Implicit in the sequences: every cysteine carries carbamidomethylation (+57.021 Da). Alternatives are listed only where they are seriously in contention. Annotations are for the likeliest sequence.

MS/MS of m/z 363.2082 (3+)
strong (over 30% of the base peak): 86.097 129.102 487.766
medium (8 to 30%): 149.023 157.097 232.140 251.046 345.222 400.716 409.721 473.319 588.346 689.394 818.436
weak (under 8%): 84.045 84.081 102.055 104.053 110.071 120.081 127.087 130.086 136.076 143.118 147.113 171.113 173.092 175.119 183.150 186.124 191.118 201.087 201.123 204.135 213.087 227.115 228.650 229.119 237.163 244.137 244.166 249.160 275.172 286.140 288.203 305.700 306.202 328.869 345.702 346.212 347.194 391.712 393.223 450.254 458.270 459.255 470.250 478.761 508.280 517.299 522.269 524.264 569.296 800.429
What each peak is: {"175.119": "y1", "232.140": "y2", "345.222": "y3", "473.319": "y4", "237.163": "y4^2+", "588.346": "y5", "689.394": "y6", "818.436": "y7", "409.721": "y7^2+", "459.255": "y8^2+", "487.766": "y9^2+", "171.113": "b2", "228.650": "y4-17^2+", "800.429": "y7-18", "400.716": "y7-18^2+", "450.254": "y8-18^2+", "478.761": "y9-18^2+", "143.118": "a2", "129.102": "internal-GV-28", "157.097": "internal-GV", "201.123": "internal-VE-28", "229.119": "internal-VE", "286.140": "internal-GVE", "84.045": "imm. E-18", "84.081": "imm. K-17", "86.097": "imm. L/I", "102.055": "imm. E"}
Peptide: IGVETDKIGR [0.70] or IGVETDKLGR [0.25]
The I/L forms fit the peaks equally well.

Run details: Proteins were subjected to digestion with trypsin. Instrument | Q Exactive HF.